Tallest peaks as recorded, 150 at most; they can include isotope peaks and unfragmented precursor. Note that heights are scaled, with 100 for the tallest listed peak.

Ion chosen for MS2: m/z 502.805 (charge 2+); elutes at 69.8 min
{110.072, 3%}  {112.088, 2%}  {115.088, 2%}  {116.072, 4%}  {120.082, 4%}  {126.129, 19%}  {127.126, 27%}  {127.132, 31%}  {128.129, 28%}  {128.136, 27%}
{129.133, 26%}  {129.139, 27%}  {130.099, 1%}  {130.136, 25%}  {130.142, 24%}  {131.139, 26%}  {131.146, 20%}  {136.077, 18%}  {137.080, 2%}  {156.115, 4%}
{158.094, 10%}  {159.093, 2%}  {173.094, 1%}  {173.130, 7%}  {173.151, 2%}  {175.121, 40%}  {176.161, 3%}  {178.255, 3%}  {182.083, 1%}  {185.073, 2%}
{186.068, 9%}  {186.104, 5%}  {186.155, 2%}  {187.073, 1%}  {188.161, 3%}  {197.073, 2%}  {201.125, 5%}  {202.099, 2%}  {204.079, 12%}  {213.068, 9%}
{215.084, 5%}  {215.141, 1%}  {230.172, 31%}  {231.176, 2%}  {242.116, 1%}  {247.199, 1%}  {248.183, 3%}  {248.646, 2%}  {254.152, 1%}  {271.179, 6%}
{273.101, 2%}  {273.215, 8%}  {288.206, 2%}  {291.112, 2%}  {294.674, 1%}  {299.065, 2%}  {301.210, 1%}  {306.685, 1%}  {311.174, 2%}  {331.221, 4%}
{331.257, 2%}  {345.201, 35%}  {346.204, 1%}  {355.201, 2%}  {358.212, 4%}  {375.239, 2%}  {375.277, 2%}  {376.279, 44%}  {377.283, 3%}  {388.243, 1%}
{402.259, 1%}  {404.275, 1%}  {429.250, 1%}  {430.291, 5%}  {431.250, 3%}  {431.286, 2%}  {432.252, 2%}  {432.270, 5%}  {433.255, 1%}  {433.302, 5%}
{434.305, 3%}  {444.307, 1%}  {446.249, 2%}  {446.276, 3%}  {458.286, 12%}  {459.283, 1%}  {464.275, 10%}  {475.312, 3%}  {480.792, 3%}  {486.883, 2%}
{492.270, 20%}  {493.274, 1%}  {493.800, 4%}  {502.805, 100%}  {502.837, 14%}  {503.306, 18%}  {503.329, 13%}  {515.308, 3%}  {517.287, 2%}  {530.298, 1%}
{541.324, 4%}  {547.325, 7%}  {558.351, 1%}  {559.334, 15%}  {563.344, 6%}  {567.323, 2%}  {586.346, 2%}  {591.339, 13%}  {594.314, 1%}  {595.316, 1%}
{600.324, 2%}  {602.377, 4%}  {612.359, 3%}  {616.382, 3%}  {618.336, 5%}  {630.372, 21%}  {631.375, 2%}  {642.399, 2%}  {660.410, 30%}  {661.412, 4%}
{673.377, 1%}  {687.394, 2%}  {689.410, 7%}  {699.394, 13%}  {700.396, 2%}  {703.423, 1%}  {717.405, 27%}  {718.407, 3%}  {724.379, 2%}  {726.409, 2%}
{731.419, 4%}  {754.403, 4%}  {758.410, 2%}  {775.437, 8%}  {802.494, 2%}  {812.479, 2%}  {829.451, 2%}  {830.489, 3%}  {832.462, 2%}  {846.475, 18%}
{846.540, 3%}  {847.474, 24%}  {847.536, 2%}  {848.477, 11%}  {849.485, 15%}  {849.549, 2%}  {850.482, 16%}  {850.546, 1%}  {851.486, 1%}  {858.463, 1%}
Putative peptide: [TMT6plex]-DITASLR [99%]
Modified residues: a TMT 6/10/11-plex tag on the N-terminus | Calculated monoisotopic mass: 1003.5865 Da | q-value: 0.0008 | Protein's organism: Desulfitobacterium hafniense | Order not fixed by the main ion series: none
Annotation: immonium R-NH3 (112.088) | reporter ion (126.129) | reporter ion (127.126) | reporter ion (127.132) | reporter ion (128.129) | reporter ion (128.136) | reporter ion (129.133) | reporter ion (129.139) | reporter ion (130.136) | reporter ion (130.142) | reporter ion (131.139) | reporter ion (131.146) | y1-NH3+ (158.094) | y1+ (175.121) | cleaved tag (230.172) | cleaved tag isotope (231.176) | y2-NH3+ (271.179) | y2+ (288.206) | b1+ (345.201) | b1+ isotope (346.204) | y3-NH3+ (358.212) | y3+ (375.239) | y4-NH3+ (429.250) | a2+ (430.291) | y4+ (446.276) | b2+ (458.286) | p-H2O++ (493.800) | p++ (502.805) | p++ isotope (503.306) | y5-NH3+ (530.298) | b3-H2O+ (541.324) | y5+ (547.325) | b3+ (559.334) | a4+ (602.377) | b4-H2O+ (612.359) | b4+ (630.372) | b4+ isotope (631.375) | y6-H2O+ (642.399) | y6+ (660.410) | y6+ isotope (661.412) | a5+ (689.410) | b5-H2O+ (699.394) | b5-H2O+ isotope (700.396) | b5+ (717.405) | b5+ isotope (718.407) | a6+ (802.494) | b6-H2O+ (812.479) | b6+ (830.489)

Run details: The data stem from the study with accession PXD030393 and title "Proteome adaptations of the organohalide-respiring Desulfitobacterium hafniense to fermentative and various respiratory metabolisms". Sampled organism(s): Desulfitobacterium hafniense DCB-2. Recorded for this sample: strain: DCB-2; material: cells; extract: OFF-Gel peptide fraction; fraction: 06. Enzyme: trypsin. The measurements used Orbitrap Fusion Lumos as the mass spectrometer and HCD for fragmentation.